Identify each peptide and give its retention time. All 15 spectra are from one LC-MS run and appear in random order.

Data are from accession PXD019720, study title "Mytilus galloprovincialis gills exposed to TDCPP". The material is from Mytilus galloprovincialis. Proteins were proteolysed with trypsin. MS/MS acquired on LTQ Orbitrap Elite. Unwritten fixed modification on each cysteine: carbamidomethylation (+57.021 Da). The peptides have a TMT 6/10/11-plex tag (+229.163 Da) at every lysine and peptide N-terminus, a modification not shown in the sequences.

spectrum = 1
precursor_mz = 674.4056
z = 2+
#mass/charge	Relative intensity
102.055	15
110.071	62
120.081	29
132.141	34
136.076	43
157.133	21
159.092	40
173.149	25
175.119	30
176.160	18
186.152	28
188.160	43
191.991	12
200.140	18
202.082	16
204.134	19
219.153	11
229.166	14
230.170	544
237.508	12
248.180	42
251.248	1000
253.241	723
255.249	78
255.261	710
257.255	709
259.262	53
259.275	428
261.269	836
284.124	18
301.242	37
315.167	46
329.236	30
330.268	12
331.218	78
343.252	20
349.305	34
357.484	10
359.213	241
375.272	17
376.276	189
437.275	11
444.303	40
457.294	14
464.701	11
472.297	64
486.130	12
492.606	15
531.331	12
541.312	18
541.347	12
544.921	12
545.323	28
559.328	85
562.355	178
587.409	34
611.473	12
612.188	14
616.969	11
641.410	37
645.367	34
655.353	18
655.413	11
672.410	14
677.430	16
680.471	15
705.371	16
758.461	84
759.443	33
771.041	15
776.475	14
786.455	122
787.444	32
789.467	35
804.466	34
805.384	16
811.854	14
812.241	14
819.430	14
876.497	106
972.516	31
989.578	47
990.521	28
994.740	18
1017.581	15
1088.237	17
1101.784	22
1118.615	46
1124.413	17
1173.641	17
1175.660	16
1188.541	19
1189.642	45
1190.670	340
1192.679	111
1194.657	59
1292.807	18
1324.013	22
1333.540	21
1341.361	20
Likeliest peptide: EISNIWK
Assignment confidence: 0.90
Not ruled out: none in contention
Fragment annotation:
- y_1, 376.276
- y_2, 562.355
- b_1, 359.213
- b_2, 472.297
- b_3, 559.328
- b_5, 786.455
- y_2-NH3, 545.323
- b_3-H2O, 541.312
- a_1, 331.218
- a_2, 444.303
- a_3, 531.331
- a_5, 758.461
- Imm-E, 102.055
- Imm-W, 159.092
- tag ion, 230.170
Recorded at 127.5 min

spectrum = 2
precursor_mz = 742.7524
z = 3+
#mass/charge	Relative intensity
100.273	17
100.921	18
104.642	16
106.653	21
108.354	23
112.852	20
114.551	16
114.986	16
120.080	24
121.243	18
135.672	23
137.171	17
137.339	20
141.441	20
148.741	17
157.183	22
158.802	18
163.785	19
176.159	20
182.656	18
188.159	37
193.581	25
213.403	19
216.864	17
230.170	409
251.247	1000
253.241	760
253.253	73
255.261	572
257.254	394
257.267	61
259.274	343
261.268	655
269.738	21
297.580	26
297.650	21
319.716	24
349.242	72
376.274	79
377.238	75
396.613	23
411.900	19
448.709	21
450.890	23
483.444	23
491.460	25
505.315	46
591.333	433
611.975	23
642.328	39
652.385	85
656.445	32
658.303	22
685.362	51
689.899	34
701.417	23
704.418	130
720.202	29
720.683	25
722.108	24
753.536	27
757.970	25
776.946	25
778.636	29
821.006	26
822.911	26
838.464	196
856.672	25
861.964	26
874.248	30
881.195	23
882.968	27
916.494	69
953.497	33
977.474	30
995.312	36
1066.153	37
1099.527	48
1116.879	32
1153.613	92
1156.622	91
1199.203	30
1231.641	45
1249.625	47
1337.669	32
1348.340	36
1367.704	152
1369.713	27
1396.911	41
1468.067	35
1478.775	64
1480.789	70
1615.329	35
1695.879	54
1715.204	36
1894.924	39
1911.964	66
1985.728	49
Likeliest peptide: FVDLPDKDWFEK
Assignment confidence: 0.99
Not ruled out: none in contention
Fragment annotation:
- y_1, 376.274
- y_2, 505.315
- y_3, 652.385
- y_4, 838.464
- y_5, 953.497
- b_1, 377.238
- b_3, 591.333
- b_4, 704.418
- b_6, 916.494
- a_1, 349.242
- Imm-F, 120.080
- tag ion, 230.170
Recorded at 176.9 min

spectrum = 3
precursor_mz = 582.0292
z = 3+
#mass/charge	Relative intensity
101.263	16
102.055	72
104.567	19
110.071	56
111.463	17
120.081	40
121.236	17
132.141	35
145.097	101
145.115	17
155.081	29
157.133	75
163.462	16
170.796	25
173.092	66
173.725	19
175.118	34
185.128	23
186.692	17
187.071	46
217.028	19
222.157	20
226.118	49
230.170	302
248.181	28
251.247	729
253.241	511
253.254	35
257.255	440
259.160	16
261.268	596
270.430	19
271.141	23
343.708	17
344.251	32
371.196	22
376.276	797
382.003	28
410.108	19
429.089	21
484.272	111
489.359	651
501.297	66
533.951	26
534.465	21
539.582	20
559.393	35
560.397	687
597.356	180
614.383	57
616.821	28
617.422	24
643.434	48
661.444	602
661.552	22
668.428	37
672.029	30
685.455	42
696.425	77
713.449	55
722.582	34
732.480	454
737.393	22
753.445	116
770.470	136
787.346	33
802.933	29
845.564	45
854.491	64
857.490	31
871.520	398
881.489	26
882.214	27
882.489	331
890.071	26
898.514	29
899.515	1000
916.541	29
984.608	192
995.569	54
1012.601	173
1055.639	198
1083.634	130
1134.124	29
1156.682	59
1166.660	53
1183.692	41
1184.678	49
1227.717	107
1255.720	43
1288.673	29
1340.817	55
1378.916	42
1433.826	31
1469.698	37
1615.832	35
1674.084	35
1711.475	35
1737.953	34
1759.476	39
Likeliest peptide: RDLVGELATAIK
Assignment confidence: 0.99
Not ruled out: none in contention
Fragment annotation:
- y_1, 376.276
- y_2, 489.359
- y_3, 560.397
- y_4, 661.444
- y_5, 732.480
- y_6, 845.564
- b_2, 501.297
- b_3, 614.383
- b_4, 713.449
- b_5, 770.470
- b_6, 899.515
- b_7, 1012.601
- b_8, 1083.634
- b_9, 1184.678
- b_10, 1255.720
- y_4-H2O, 643.434
- b_2-NH3, 484.272
- b_3-NH3, 597.356
- b_4-NH3, 696.425
- b_5-NH3, 753.445
- b_6-NH3, 882.489
- b_7-NH3, 995.569
- a_4, 685.455
- a_6, 871.520
- a_7, 984.608
- a_8, 1055.639
- a_9, 1156.682
- a_10, 1227.717
- internal AT-CO, 145.097
- internal AT-H2O, 155.081
- internal LA-CO, 157.133
- internal AT, 173.092
- internal LA, 185.128
- internal GE, 187.071
- Imm-E, 102.055
- tag ion, 230.170
Recorded at 146.8 min

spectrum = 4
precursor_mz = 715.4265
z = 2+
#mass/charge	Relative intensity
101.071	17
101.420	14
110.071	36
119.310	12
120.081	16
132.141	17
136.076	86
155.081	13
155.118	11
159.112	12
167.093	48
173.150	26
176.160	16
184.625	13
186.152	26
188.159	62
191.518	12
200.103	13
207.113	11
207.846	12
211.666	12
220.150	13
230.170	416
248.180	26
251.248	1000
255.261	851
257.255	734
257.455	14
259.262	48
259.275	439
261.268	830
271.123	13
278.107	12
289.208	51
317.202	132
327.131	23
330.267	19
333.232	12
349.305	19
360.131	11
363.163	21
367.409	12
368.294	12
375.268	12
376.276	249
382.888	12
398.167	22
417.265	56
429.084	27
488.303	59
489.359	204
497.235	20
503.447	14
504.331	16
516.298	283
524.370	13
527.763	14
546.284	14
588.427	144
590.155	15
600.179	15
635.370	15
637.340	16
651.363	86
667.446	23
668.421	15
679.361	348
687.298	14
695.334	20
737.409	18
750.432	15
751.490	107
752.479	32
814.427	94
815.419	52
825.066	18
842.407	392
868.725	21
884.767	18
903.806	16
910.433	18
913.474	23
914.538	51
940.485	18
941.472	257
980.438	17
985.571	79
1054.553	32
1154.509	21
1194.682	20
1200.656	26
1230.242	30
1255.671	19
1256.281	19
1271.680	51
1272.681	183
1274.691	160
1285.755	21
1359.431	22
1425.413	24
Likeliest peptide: SQAYYVIK
Assignment confidence: 0.98
Not ruled out: none in contention
Fragment annotation:
- y_1, 376.276
- y_2, 489.359
- y_3, 588.427
- y_4, 751.490
- b_1, 317.202
- b_3, 516.298
- b_4, 679.361
- a_1, 289.208
- a_2, 417.265
- a_3, 488.303
- a_4, 651.363
- internal QAY, 363.163
- internal AYY, 398.167
- internal AYYV, 497.235
- Imm-Q, 101.071
- Imm-Y, 136.076
- tag ion, 230.170
Recorded at 106.4 min

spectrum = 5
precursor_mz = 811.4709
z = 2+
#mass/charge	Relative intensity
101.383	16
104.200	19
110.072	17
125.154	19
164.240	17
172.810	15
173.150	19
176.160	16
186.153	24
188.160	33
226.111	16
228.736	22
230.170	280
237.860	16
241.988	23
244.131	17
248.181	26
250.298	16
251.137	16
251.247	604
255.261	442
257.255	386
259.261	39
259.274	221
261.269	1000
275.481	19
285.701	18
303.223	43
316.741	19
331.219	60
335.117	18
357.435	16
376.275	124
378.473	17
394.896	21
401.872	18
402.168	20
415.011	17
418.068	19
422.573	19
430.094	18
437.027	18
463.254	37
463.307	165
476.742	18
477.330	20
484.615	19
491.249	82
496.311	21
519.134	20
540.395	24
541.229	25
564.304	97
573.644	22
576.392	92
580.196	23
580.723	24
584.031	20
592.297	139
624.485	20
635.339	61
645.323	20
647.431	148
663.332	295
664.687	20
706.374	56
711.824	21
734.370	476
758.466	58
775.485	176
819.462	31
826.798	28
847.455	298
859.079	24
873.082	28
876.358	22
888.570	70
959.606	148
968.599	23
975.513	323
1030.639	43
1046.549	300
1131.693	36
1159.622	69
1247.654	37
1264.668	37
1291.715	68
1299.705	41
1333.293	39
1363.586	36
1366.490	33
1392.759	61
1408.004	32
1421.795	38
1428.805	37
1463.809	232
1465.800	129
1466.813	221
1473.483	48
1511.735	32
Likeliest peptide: TCTAAIQAISK
Assignment confidence: 0.99
Not ruled out: none in contention
Fragment annotation:
- y_1, 376.275
- y_2, 463.307
- y_3, 576.392
- y_4, 647.431
- y_5, 775.485
- y_6, 888.570
- y_7, 959.606
- y_8, 1030.639
- y_9, 1131.693
- y_10, 1291.715
- b_1, 331.219
- b_2, 491.249
- b_3, 592.297
- b_4, 663.332
- b_5, 734.370
- b_6, 847.455
- b_7, 975.513
- b_8, 1046.549
- y_5-NH3, 758.466
- b_4-H2O, 645.323
- a_1, 303.223
- a_2, 463.254
- a_3, 564.304
- a_4, 635.339
- a_5, 706.374
- a_6, 819.462
- internal TAA, 244.131
- tag ion, 230.170
Recorded at 104.9 min

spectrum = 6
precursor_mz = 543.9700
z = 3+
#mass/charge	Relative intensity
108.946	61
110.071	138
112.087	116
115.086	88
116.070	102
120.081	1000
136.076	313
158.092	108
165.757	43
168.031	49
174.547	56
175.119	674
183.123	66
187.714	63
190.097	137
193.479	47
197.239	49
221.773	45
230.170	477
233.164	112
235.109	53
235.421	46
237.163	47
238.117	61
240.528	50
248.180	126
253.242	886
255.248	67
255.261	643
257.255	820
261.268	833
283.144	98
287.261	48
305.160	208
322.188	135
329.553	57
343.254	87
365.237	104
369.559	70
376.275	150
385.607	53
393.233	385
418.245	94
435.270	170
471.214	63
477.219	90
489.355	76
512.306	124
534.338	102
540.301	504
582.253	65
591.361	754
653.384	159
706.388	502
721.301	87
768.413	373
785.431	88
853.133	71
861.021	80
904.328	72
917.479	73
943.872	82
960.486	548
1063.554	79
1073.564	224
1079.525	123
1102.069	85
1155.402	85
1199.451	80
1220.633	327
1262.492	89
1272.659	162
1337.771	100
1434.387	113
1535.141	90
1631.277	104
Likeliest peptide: YFIDRDGVLFR
Assignment confidence: 0.99
Not ruled out: none in contention
Fragment annotation:
- y_1, 175.119
- y_2, 322.188
- y_3, 435.270
- y_4, 534.338
- y_5, 591.361
- y_6, 706.388
- b_1, 393.233
- b_2, 540.301
- b_3, 653.384
- b_4, 768.413
- y_1-NH3, 158.092
- y_2-NH3, 305.160
- y_3-NH3, 418.245
- y_8-NH3, 960.486
- y_9-NH3, 1073.564
- y_10-NH3, 1220.633
- a_1, 365.237
- a_2, 512.306
- Imm-R-NH3, 112.087
- Imm-F, 120.081
- Imm-Y, 136.076
- tag ion, 230.170
Recorded at 138.1 min

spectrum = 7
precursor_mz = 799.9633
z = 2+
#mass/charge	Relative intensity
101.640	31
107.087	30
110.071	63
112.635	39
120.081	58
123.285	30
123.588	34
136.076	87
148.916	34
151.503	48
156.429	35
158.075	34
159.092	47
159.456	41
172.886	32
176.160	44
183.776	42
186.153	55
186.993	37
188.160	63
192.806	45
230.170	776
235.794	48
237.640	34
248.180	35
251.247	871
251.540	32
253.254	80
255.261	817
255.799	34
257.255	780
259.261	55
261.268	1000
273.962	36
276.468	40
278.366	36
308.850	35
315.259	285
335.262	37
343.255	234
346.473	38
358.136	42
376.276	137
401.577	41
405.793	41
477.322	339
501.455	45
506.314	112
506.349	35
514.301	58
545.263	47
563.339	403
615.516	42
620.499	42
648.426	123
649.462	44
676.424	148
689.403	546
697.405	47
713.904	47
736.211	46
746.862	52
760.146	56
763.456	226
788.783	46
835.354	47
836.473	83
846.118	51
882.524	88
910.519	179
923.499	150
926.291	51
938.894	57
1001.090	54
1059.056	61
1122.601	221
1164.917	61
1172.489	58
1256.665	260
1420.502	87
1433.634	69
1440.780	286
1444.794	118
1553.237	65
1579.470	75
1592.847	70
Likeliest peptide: IYGISFPDTK
Assignment confidence: 0.99
Not ruled out: none in contention
Fragment annotation:
- y_1, 376.276
- y_2, 477.322
- y_4, 689.403
- y_5, 836.473
- y_6, 923.499
- y_9, 1256.665
- b_1, 343.255
- b_2, 506.314
- b_3, 563.339
- b_4, 676.424
- b_5, 763.456
- b_6, 910.519
- b_8, 1122.601
- a_1, 315.259
- a_4, 648.426
- a_6, 882.524
- Imm-F, 120.081
- Imm-Y, 136.076
- tag ion, 230.170
Recorded at 156.5 min

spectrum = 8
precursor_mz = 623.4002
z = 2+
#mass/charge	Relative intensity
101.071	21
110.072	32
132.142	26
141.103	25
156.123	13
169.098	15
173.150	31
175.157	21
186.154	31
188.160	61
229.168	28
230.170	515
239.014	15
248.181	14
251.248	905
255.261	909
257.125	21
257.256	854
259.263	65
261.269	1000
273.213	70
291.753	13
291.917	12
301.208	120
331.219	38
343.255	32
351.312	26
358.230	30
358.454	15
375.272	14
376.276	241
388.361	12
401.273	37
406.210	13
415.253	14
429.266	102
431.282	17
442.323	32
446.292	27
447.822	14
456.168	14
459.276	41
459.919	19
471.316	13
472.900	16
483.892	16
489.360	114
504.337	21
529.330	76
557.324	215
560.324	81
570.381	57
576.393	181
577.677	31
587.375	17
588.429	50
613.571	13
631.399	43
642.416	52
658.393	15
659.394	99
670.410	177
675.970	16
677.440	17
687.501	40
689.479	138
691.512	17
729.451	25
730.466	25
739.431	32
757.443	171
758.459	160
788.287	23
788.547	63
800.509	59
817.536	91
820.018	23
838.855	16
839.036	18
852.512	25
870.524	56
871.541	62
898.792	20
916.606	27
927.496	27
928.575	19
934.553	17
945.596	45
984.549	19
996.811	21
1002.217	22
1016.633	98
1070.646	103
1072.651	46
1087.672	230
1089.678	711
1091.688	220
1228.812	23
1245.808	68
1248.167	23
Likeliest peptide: AQQLSIK
Assignment confidence: 0.98
Not ruled out: none in contention
Fragment annotation:
- y_1, 376.276
- y_2, 489.360
- y_3, 576.393
- y_4, 689.479
- y_5, 817.536
- y_6, 945.596
- b_1, 301.208
- b_2, 429.266
- b_3, 557.324
- b_4, 670.410
- b_5, 757.443
- b_6, 870.524
- y_5-NH3, 800.509
- y_6-NH3, 928.575
- b_5-H2O, 739.431
- b_6-H2O, 852.512
- a_1, 273.213
- a_2, 401.273
- a_3, 529.330
- a_4, 642.416
- a_5, 729.451
- Imm-Q, 101.071
- tag ion, 230.170
Recorded at 86.1 min

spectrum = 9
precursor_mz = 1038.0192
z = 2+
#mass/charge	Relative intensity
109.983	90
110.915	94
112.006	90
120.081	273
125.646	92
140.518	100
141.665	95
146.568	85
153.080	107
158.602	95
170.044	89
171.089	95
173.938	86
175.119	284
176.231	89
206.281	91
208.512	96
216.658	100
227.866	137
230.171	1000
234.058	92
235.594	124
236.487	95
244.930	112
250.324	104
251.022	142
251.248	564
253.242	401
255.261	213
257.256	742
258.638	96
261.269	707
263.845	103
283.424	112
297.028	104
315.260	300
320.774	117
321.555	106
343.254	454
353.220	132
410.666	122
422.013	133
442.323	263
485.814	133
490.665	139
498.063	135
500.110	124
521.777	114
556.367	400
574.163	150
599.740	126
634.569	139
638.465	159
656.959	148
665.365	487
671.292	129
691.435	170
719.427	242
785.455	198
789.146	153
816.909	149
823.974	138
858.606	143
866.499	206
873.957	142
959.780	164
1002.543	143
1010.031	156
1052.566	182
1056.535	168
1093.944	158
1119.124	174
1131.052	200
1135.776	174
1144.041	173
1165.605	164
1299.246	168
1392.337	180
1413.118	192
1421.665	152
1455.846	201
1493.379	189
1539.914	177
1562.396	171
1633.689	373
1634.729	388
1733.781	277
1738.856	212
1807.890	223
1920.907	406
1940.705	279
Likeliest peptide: LVNYFGENEDFTIER
Assignment confidence: 0.99
Not ruled out: none in contention
Fragment annotation:
- y_1, 175.119
- y_5, 665.365
- b_1, 343.254
- b_2, 442.323
- b_3, 556.367
- b_4, 719.427
- b_5, 866.499
- b_7, 1052.566
- a_1, 315.260
- a_4, 691.435
- Imm-F, 120.081
- tag ion, 230.171
Recorded at 172.0 min

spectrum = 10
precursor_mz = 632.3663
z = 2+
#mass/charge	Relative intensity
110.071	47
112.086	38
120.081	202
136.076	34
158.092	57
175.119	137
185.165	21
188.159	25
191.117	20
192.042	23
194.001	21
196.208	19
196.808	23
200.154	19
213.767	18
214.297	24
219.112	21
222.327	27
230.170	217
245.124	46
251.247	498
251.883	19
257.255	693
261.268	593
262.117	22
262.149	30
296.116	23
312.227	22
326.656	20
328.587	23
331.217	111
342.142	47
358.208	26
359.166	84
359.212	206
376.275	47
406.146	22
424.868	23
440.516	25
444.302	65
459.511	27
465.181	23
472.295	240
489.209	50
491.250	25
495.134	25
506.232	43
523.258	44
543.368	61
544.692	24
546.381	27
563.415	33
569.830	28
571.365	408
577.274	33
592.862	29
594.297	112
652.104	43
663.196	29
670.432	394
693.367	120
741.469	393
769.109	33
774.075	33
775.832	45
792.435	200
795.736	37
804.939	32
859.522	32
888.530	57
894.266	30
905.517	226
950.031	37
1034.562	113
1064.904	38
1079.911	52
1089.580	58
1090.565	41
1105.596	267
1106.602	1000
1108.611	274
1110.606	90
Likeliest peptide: ELVVAFNSR
Assignment confidence: 0.99
Not ruled out: none in contention
Fragment annotation:
- y_1, 175.119
- y_2, 262.149
- y_4, 523.258
- y_5, 594.297
- y_6, 693.367
- y_7, 792.435
- y_8, 905.517
- b_1, 359.212
- b_2, 472.295
- b_3, 571.365
- b_4, 670.432
- b_5, 741.469
- b_6, 888.530
- y_1-NH3, 158.092
- y_2-NH3, 245.124
- y_3-NH3, 359.166
- y_4-NH3, 506.232
- y_5-NH3, 577.274
- a_1, 331.217
- a_2, 444.302
- a_3, 543.368
- internal LVV, 312.227
- Imm-R-NH3, 112.086
- Imm-F, 120.081
- tag ion, 230.170
Recorded at 119.1 min

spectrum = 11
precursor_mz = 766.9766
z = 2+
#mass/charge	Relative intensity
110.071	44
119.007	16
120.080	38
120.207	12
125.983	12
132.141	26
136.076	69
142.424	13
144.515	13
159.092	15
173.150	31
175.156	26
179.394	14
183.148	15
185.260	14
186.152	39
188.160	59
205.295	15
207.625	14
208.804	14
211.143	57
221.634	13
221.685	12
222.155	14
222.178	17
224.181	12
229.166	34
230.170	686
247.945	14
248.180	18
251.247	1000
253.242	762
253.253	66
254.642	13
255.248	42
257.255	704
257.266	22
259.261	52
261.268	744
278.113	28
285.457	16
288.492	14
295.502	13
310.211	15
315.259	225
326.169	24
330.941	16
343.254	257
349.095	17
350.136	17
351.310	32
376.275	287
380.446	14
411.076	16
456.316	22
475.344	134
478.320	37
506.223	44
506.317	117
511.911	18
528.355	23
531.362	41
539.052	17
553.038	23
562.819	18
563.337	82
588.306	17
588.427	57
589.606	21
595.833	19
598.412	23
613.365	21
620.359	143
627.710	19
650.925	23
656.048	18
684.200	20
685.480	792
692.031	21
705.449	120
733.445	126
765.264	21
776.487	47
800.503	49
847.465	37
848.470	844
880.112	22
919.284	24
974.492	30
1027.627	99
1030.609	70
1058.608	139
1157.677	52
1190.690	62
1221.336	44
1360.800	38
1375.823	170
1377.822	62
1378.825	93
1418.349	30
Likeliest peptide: LYGGLDPLVK
Assignment confidence: 0.99
Not ruled out: none in contention
Fragment annotation:
- y_1, 376.275
- y_2, 475.344
- y_3, 588.427
- y_4, 685.480
- y_5, 800.503
- y_8, 1027.627
- y_9, 1190.690
- b_1, 343.254
- b_2, 506.317
- b_3, 563.337
- b_4, 620.359
- b_5, 733.445
- b_6, 848.470
- b_8, 1058.608
- b_9, 1157.677
- a_1, 315.259
- a_2, 478.320
- a_5, 705.449
- a_8, 1030.609
- internal YGG, 278.113
- internal PLV, 310.211
- internal LDP, 326.169
- Imm-Y, 136.076
- tag ion, 230.170
Recorded at 157.4 min

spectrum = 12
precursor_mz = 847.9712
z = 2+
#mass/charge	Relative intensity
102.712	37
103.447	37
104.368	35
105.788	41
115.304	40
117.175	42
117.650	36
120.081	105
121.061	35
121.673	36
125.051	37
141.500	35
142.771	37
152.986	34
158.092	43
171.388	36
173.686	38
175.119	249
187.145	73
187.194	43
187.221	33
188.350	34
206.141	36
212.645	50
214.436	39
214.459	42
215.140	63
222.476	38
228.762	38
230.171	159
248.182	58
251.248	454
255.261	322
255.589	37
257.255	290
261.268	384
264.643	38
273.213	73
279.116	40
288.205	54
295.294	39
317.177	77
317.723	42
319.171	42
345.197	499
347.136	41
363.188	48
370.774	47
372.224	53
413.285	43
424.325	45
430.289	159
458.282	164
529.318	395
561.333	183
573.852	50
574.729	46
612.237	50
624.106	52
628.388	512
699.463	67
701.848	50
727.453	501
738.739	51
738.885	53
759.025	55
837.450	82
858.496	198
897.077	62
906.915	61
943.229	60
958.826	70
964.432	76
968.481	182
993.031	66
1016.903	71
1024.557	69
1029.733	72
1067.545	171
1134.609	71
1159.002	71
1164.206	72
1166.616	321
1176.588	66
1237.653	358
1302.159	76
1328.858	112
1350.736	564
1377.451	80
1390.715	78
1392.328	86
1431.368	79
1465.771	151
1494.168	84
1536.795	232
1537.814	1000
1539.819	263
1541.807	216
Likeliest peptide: DLAVVMFETATLR
Assignment confidence: 0.99
Not ruled out: none in contention
Fragment annotation:
- y_1, 175.119
- y_2, 288.205
- y_5, 561.333
- y_7, 837.450
- y_8, 968.481
- y_9, 1067.545
- y_10, 1166.616
- y_11, 1237.653
- y_12, 1350.736
- b_1, 345.197
- b_2, 458.282
- b_3, 529.318
- b_4, 628.388
- b_5, 727.453
- b_6, 858.496
- b_8, 1134.609
- y_1-NH3, 158.092
- y_3-NH3, 372.224
- a_2, 430.289
- a_5, 699.463
- internal TL-CO, 187.145
- internal TL, 215.140
- internal MF, 279.116
- Imm-F, 120.081
- tag ion, 230.171
Recorded at 200.7 min

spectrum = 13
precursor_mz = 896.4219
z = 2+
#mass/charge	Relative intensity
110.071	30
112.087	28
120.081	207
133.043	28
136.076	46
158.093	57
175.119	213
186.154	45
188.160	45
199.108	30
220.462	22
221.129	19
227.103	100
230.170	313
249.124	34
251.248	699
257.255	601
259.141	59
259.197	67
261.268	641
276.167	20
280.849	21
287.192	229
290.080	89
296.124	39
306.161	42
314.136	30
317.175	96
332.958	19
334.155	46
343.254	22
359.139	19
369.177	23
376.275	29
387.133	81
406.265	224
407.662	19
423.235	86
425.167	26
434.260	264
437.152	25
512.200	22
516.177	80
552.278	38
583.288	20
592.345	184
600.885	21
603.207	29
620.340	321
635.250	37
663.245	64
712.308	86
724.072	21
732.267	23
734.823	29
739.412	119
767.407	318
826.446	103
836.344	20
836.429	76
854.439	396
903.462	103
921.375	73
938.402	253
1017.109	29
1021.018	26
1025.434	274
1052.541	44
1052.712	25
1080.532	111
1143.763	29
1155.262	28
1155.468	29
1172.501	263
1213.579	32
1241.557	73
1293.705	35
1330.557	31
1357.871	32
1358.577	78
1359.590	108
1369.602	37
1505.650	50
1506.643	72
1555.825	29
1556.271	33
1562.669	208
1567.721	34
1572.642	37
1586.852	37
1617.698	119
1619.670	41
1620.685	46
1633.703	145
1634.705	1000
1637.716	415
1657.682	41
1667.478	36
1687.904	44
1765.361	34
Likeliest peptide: GFWFSPECEFTR
Assignment confidence: 0.99
Not ruled out: none in contention
Fragment annotation:
- y_1, 175.119
- y_2, 276.167
- y_3, 423.235
- y_4, 552.278
- y_5, 712.308
- y_7, 938.402
- y_8, 1025.434
- y_9, 1172.501
- y_10, 1358.577
- y_11, 1505.650
- b_1, 287.192
- b_2, 434.260
- b_3, 620.340
- b_4, 767.407
- b_5, 854.439
- b_7, 1080.532
- b_9, 1369.602
- y_1-NH3, 158.093
- y_2-NH3, 259.141
- y_7-NH3, 921.375
- y_9-NH3, 1155.468
- b_5-H2O, 836.429
- a_1, 259.197
- a_2, 406.265
- a_3, 592.345
- a_4, 739.412
- a_5, 826.446
- a_7, 1052.541
- internal SPE-H2O, 296.124
- internal SPE, 314.136
- internal PEC, 387.133
- internal CEF, 437.152
- internal PECE, 516.177
- internal PECEF, 663.245
- Imm-R-NH3, 112.087
- Imm-F, 120.081
- Imm-C(cam), 133.043
- tag ion, 230.170
- y_10 iso1, 1359.590
- y_11 iso1, 1506.643
Recorded at 175.9 min

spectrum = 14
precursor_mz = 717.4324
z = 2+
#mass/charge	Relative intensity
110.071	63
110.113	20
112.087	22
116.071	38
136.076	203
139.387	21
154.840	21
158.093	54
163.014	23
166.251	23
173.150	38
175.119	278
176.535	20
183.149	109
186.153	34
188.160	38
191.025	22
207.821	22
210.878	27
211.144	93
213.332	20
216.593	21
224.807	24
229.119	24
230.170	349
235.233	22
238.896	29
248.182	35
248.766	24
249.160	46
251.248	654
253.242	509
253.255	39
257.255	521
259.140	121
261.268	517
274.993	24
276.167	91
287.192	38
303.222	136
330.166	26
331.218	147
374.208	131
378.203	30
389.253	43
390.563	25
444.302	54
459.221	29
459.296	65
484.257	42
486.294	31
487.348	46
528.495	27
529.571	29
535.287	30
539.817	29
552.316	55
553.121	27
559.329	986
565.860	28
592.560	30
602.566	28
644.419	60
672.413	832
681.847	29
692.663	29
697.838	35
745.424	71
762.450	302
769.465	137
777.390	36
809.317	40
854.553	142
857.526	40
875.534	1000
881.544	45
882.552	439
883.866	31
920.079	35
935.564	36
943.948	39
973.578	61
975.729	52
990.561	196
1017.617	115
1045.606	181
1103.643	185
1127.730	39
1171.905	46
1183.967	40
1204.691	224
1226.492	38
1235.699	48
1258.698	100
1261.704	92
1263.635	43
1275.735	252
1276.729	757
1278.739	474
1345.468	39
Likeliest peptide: TLDLPIYITR
Assignment confidence: 0.99
Not ruled out: none in contention
Fragment annotation:
- y_1, 175.119
- y_2, 276.167
- y_3, 389.253
- y_4, 552.316
- y_6, 762.450
- y_7, 875.534
- y_8, 990.561
- y_9, 1103.643
- b_1, 331.218
- b_2, 444.302
- b_3, 559.329
- b_4, 672.413
- b_5, 769.465
- b_6, 882.552
- b_7, 1045.606
- y_1-NH3, 158.093
- y_2-NH3, 259.140
- y_4-NH3, 535.287
- y_6-NH3, 745.424
- y_7-H2O, 857.526
- a_1, 303.222
- a_4, 644.419
- a_6, 854.553
- a_7, 1017.617
- internal LP-CO, 183.149
- internal LP, 211.144
- internal LD, 229.119
- internal PIY, 374.208
- internal YIT, 378.203
- Imm-R-NH3, 112.087
- Imm-Y, 136.076
- tag ion, 230.170
Recorded at 165.1 min

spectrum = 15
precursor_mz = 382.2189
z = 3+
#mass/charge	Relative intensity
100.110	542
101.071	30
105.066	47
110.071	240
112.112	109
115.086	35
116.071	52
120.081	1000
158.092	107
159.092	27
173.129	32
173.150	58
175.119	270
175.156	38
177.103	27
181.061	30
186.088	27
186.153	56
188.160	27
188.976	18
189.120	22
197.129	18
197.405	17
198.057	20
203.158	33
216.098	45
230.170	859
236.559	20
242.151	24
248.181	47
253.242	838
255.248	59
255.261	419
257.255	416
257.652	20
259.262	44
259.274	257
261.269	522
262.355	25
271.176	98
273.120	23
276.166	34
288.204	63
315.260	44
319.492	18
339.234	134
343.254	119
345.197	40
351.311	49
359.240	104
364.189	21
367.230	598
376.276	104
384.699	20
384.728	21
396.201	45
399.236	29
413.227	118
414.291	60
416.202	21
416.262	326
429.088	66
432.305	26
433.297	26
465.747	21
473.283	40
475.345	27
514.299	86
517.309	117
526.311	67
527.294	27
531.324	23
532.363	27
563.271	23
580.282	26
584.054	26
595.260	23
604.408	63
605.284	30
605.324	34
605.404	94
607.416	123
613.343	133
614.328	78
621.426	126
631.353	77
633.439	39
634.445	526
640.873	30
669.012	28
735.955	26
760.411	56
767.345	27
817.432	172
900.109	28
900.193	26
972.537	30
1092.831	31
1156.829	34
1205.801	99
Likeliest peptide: HFNTGAIR
Assignment confidence: 0.99
Not ruled out: none in contention
Fragment annotation:
- y_1, 175.119
- y_2, 288.204
- y_3, 359.240
- y_4, 416.262
- y_5, 517.309
- y_6, 631.353
- b_1, 367.230
- b_2, 514.299
- b_2²⁺, 257.652
- y_1-NH3, 158.092
- y_2-NH3, 271.176
- y_4-NH3, 399.236
- y_6-H2O, 613.343
- y_6-NH3, 614.328
- y_7-H2O, 760.411
- a_1, 339.234
- internal GAI, 242.151
- internal NTG, 273.120
- Imm-H, 110.071
- Imm-F, 120.081
- tag ion, 230.170
Recorded at 44.9 min